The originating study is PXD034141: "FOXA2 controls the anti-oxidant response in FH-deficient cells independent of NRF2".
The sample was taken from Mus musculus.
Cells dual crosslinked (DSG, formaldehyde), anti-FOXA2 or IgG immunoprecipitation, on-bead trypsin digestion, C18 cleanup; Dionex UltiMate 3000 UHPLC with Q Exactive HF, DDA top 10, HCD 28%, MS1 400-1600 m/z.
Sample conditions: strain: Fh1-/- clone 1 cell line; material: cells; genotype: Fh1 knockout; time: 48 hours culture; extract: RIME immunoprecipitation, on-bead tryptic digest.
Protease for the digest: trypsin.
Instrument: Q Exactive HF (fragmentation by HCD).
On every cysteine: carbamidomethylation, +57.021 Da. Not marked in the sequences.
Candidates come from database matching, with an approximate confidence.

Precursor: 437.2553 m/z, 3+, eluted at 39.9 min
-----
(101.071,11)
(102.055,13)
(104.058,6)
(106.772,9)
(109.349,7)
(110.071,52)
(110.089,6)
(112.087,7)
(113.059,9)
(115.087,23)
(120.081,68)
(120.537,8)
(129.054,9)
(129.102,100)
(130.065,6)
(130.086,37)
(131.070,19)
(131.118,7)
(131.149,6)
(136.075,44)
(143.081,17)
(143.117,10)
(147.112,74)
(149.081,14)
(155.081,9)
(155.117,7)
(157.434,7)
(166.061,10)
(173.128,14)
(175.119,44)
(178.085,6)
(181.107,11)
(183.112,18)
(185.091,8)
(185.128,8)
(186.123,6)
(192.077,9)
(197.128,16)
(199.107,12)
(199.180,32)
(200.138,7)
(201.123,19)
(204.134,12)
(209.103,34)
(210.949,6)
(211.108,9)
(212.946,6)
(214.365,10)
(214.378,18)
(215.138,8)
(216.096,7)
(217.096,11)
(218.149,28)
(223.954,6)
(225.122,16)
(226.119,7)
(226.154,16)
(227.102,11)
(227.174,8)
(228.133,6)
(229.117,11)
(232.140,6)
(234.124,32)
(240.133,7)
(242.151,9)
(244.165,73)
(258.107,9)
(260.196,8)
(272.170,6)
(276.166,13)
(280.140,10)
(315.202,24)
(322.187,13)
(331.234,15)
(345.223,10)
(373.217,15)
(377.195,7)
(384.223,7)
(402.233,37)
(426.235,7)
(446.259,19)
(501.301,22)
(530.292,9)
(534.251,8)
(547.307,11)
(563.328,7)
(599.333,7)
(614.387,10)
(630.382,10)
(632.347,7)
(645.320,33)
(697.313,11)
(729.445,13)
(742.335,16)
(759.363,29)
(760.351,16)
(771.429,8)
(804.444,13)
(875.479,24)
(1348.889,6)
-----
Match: LIAHAGSLTN[Deamidated]LAK
Est. probability: 99%
PTMs: deamidation on N10
Calculated monoisotopic mass: 1308.7402 Da
Precursor error: +3.0 ppm
Taxon: Mus musculus
Neutral mass: 1308.744 Da
Residues the ladder does not order: A3-H4, S7-L8
Fragment matches: 110.071 = immonium H; 129.102 = y1-18; 130.086 = y1-17; 147.112 = y1; 199.180 = a2; 200.138 = y2-18; 201.123 = y2-17; 216.096 = int. AGS; 218.149 = y2; 227.174 = b2; 280.140 = int. AHA; 322.187 = y6-17^2+; 331.234 = y3; 373.217 = b8-18^2+; 446.259 = y4; 547.307 = y5; 563.328 = b6; 632.347 = b7-18; 804.444 = y8; 875.479 = y9